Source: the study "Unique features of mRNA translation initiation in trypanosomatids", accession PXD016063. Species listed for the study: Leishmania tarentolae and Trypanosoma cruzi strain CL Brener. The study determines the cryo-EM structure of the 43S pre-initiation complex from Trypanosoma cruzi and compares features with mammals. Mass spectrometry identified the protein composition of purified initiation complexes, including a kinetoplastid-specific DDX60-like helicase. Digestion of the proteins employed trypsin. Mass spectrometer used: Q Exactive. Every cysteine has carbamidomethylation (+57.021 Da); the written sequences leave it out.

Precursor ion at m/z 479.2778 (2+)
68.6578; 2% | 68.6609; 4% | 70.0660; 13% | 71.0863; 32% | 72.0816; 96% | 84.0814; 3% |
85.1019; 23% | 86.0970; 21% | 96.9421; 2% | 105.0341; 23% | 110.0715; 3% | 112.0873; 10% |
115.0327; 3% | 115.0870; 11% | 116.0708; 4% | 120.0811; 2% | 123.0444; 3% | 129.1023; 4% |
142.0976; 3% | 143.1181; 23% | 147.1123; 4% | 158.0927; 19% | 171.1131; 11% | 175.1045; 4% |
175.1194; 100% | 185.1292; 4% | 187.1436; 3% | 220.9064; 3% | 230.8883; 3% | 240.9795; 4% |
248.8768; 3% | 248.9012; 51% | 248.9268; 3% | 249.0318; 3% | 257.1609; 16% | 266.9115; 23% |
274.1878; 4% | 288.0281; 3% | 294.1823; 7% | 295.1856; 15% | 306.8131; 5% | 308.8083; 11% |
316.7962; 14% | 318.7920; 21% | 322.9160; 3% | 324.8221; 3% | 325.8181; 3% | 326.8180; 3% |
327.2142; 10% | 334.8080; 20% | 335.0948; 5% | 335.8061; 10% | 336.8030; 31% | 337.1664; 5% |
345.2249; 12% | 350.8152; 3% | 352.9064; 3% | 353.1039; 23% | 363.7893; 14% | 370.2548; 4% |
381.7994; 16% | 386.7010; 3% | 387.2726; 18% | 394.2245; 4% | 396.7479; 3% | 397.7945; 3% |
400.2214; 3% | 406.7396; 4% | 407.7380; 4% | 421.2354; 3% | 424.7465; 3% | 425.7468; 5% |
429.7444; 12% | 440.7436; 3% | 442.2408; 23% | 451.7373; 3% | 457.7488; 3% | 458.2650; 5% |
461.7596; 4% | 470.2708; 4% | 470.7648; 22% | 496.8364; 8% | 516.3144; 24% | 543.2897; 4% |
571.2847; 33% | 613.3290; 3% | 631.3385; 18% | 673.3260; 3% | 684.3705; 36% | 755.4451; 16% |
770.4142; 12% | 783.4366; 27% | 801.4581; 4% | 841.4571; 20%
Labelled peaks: 175.1194 (y1), 274.1878 (y2), 387.2726 (y3), 516.3144 (y4), 631.3385 (y5), 394.2245 (y6²⁺), 429.7444 (y7²⁺), 171.1131 (b2), 327.2142 (b3), 442.2408 (b4), 571.2847 (b5), 684.3705 (b6), 783.4366 (b7), 158.0927 (y1-NH3), 257.1609 (y2-NH3), 613.3290 (y5-H2O), 770.4142 (y6-NH3), 841.4571 (y7-NH3), 421.2354 (y7-NH3²⁺), 143.1181 (a2), 543.2897 (a5), 755.4451 (a7), 470.2708 (precursor-H2O²⁺), 470.7648 (precursor-NH3²⁺), 72.0816 (V immonium), 86.0970 (L/I immonium), 112.0873 (R-NH3 immonium)
Ranked matches:
1) VARDEIVR, 99%
Modifications: none; Calculated monoisotopic mass: 956.5403 Da; Intensity explained: 52%; Backbone bonds with an ion: 7 of 7; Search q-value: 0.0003; Source protein: RRM domain-containing protein (Tc00.1047053508689.20, Q4CUG4); Species: Trypanosoma cruzi; Neutral mass: 956.541 Da; Order taken from the database: none